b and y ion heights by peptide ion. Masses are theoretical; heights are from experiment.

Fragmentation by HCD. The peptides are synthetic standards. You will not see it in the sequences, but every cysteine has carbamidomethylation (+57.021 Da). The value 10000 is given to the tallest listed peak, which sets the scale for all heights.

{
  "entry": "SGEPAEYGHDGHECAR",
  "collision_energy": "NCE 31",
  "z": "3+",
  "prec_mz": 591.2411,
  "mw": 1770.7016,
  "mass_to_charge": [749.810,701.284,601.244,665.765,145.061,519.712,274.103,729.310,844.337,491.201,535.229,1038.417,365.158,406.187,842.842,981.396,1201.480,175.119,814.331],
  "rel_int": [10000,3301,2500,2000,1700,1200,1000,800,800,500,500,500,400,300,300,300,300,200,200],
  "ann": ["y13++","y12++","y10++","y11++","b2","y9++","b3","y6","y7","y8++","y4","y9","y6++","y3","y15++","y8","y10","y1","y14++"]
}

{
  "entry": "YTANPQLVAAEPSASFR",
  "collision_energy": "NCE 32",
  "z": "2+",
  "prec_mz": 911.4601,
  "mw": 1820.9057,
  "mass_to_charge": [935.458,1034.526,1372.722,664.341,1147.611,864.421,793.384,265.118,686.865,450.198,1275.669,547.251,788.394,175.119,1486.765,409.219,887.462,336.155,675.310,1557.802,322.187,480.257,567.289,958.499],
  "rel_int": [10000,7900,7202,6602,4500,4199,2300,1801,1500,1400,1100,800,700,500,500,400,400,300,300,300,200,200,200,100],
  "ann": ["y9","y10","y13","y6","y11","y8","y7","b2","y13++","b4","y12","b5","b7","y1","y14","y3","b8","b3","b6","y15","y2","y4","y5","b9"]
}

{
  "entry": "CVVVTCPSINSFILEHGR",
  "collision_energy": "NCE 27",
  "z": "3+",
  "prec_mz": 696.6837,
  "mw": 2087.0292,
  "mass_to_charge": [685.365,260.106,914.972,765.380,359.175,865.438,815.904,1369.722,1072.553,175.119,611.326,724.410,958.510,498.242,232.140,369.199,458.243,871.478,1272.670],
  "rel_int": [10000,8667,7466,5864,5732,5732,4934,3999,3333,2134,1866,1866,1600,933,800,800,800,800,667],
  "ann": ["y12++","b2","y16++","y13++","b3","y15++","y14++","y12","y9","y1","y5","y6","y8","y4","y2","y3","b4","y7","y11"]
}

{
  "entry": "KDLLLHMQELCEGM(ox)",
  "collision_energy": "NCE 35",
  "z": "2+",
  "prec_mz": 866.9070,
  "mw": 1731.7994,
  "mass_to_charge": [166.053,223.075,720.440,357.213,851.481,512.148,244.129,554.795,1108.582,470.297,1221.666,979.539,583.381,490.273,611.337,352.117,1150.433,691.352,426.244,784.384],
  "rel_int": [10000,7202,2500,2100,2100,2000,1801,1801,1600,1400,1400,1300,1200,1000,800,600,500,400,300,300],
  "ann": ["y1","y2","b6","b3","b7","y4","b2","b9++","b9","b4","b10","b8","b5","b8++","b10++","y3","y9","b11++","b7++","b13++"]
}

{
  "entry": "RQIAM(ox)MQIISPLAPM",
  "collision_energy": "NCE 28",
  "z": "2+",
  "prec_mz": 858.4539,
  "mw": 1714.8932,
  "mass_to_charge": [247.111,1469.797,1101.591,1188.623,318.148,594.815,528.285,643.341,988.507,494.757,699.883,735.402,1398.760,615.317,551.299,875.423],
  "rel_int": [10000,4500,2300,2300,1200,1200,1000,1000,900,800,800,600,600,500,300,300],
  "ann": ["y2","b13","b9","b10","y3","b10++","y5","b11++","b8","b8++","b12++","b13++","b12","y6","b9++","b7"]
}